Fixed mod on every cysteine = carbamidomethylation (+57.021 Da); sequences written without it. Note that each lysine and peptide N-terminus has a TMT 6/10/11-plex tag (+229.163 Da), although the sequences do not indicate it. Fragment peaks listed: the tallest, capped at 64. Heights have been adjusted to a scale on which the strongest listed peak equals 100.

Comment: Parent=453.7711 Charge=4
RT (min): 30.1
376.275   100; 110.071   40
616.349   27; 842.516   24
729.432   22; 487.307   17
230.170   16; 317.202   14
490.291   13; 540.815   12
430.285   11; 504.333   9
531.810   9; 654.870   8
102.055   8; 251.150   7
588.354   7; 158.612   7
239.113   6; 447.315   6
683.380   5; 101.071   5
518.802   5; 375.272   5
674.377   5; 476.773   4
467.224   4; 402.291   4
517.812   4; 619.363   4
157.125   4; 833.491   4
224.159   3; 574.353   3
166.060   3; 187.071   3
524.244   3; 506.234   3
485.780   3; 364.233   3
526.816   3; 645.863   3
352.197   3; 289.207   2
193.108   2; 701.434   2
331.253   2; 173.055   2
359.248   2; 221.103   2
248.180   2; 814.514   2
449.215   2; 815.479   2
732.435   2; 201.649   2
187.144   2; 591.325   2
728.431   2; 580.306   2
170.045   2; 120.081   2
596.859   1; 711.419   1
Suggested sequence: SLGELIHTLN[Deamidated]GAK
Reliability: confident, 99%
Chemical formula: C75[13C]8H140N18[15N]2O24; Monoisotopic mass: 1811.0558 Da; Bonds covered: 12 of 12; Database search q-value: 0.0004; Taxon: Gallus gallus; Measured neutral mass: 1811.055 Da
Ions assigned:
376.275   100 [y1]; 110.071   40 [imm(H)]
616.349   27 [b4]; 842.516   24 [b6]
729.432   22 [b5]; 487.307   17 [b3]
230.170   16 [whole tag]; 317.202   14 [b1]
490.291   13 [b7^2+]; 540.815   12 [b8^2+]
430.285   11 [b2]; 504.333   9 [y3]
531.810   9 [b8-H2O^2+]; 654.870   8 [b10^2+]
102.055   8 [imm(E)]; 251.150   7 [internal IH]
588.354   7 [b9-H2O^2+]; 158.612   7 [none]
239.113   6 [internal HT]; 447.315   6 [y2]
683.380   5 [b11^2+]; 101.071   5 [none]
518.802   5 [none]; 375.272   5 [none]
674.377   5 [b11-H2O^2+]; 476.773   4 [y7-H2O^2+]
467.224   4 [internal HTLN[Deamidated]]; 402.291   4 [a2]
517.812   4 [none]; 619.363   4 [y4]
157.125   4 [none]; 833.491   4 [y6]
224.159   3 [y2^2+]; 574.353   3 [none]
166.060   3 [none]; 187.071   3 [internal GE]
524.244   3 [none]; 506.234   3 [none]
485.780   3 [y7^2+]; 364.233   3 [internal LIH]
526.816   3 [none]; 645.863   3 [b10-H2O^2+]
352.197   3 [internal IHT]; 289.207   2 [a1]
193.108   2 [none]; 701.434   2 [a5]
331.253   2 [none]; 173.055   2 [internal N[Deamidated]G]
359.248   2 [y1-NH3]; 221.103   2 [internal HT-H2O]
248.180   2 [none]; 814.514   2 [none]
449.215   2 [none]; 815.479   2 [y6-H2O]
732.435   2 [none]; 201.649   2 [none]
187.144   2 [none]; 591.325   2 [none]
728.431   2 [none]; 580.306   2 [none]
170.045   2 [none]; 120.081   2 [none]
596.859   1 [none]; 711.419   1 [b5-H2O]

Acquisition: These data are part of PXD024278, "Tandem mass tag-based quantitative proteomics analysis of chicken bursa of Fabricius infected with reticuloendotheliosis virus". organism=Gallus gallus. Recorded for this sample: strain: specific-pathogen-free chicken; material: bursa of Fabricius; fraction: 5. Digestion protease: trypsin. Peptides were fragmented with HCD and the spectra were recorded on Q Exactive Plus.